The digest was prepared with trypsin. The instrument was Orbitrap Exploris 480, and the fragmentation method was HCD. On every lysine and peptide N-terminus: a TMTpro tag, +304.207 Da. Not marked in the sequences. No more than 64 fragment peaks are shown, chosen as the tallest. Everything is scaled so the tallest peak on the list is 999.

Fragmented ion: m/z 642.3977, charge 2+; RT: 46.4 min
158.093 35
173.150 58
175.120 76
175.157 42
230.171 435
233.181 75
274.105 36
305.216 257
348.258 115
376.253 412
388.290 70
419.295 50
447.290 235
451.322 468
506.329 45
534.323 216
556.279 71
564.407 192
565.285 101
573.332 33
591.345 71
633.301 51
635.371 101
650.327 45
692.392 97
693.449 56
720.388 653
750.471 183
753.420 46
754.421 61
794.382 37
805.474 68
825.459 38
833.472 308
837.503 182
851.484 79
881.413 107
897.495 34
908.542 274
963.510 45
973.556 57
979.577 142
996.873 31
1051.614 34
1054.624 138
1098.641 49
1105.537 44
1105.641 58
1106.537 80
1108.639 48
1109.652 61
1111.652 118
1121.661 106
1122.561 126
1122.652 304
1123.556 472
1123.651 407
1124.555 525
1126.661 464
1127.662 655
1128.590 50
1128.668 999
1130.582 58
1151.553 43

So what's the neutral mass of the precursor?
1282.781 Da; that is (m/z − 1.00728) times 2.

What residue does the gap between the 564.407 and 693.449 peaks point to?
With a residue mass of 129.043, glutamate (E) matches the gap of 129.042.

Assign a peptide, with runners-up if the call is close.
1. AASGEIK - near certain, 99%

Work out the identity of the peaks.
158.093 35 unknown
173.150 58 unknown
175.120 76 unknown
175.157 42 unknown
230.171 435 unknown
233.181 75 unknown
274.105 36 int(SGE)
305.216 257 intact tag
348.258 115 a1
376.253 412 b1
388.290 70 unknown
419.295 50 a2
447.290 235 b2
451.322 468 y1
506.329 45 a3
534.323 216 b3
556.279 71 unknown
564.407 192 y2
565.285 101 unknown
573.332 33 b4-H2O
591.345 71 b4
633.301 51 unknown
635.371 101 unknown
650.327 45 unknown
692.392 97 a5
693.449 56 y3
720.388 653 b5
750.471 183 y4
753.420 46 unknown
754.421 61 unknown
794.382 37 unknown
805.474 68 a6
825.459 38 unknown
833.472 308 b6
837.503 182 y5
851.484 79 unknown
881.413 107 unknown
897.495 34 unknown
908.542 274 y6
963.510 45 unknown
973.556 57 unknown
979.577 142 unknown
996.873 31 unknown
1051.614 34 unknown
1054.624 138 unknown
1098.641 49 unknown
1105.537 44 unknown
1105.641 58 unknown
1106.537 80 unknown
1108.639 48 unknown
1109.652 61 unknown
1111.652 118 unknown
1121.661 106 unknown
1122.561 126 unknown
1122.652 304 unknown
1123.556 472 unknown
1123.651 407 unknown
1124.555 525 unknown
1126.661 464 unknown
1127.662 655 unknown
1128.590 50 unknown
1128.668 999 unknown
1130.582 58 unknown
1151.553 43 unknown
Apparently also in the isolation window: VSGSPSSGFR, charge 2, m/z 642.85; its peaks: y1 at 175.120, b4 at 635.371, y6 at 650.327, y8 at 794.382, y9 at 881.413, b8 at 963.510